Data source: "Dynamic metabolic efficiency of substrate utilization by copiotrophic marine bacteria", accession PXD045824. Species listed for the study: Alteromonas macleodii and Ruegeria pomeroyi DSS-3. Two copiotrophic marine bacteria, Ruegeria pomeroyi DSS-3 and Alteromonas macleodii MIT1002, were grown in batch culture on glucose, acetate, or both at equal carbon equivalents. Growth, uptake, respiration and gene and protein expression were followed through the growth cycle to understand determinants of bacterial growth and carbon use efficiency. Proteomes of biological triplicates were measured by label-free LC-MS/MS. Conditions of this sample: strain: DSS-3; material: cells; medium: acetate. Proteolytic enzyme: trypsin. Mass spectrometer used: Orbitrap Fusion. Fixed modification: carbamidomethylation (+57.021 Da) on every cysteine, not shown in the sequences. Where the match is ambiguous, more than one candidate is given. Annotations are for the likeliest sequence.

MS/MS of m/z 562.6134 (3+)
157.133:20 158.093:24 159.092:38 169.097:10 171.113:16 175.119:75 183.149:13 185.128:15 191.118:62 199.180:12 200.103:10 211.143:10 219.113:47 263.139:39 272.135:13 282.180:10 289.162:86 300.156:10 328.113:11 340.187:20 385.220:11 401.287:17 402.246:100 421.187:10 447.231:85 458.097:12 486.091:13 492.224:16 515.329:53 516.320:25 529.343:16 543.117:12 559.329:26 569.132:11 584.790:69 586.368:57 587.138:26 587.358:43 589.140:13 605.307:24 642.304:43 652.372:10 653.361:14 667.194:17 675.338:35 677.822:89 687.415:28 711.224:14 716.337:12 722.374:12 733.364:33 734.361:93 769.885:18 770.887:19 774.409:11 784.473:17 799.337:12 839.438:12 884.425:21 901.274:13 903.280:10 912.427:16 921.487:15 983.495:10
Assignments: [(175.119, "y(1) +R"), (447.231, "y(5)"), (675.338, "y(7) +LD"), (774.409, "y(8) +V"), (642.304, "y(13) 2+"), (677.822, "y(14) 2+ +A"), (734.361, "y(15) 2+ +I"), (769.885, "y(16) 2+ +A"), (219.113, "b(2) +FA"), (799.337, "b(8)"), (912.427, "b(9) +I"), (158.093, "y(1)-NH3"), (385.220, "b(4)-H2O"), (191.118, "a(2)"), (884.425, "a(9)")]
Match: FAIADMGAIVLDGSGAR + a sodium ion in place of a proton (+21.982 Da) (site open)
P(correct): 90%
Source protein: Sterol carrier family protein (SPO1415, Q5LTJ9)
Residues: 27-43
Neutral mass: 1684.818 Da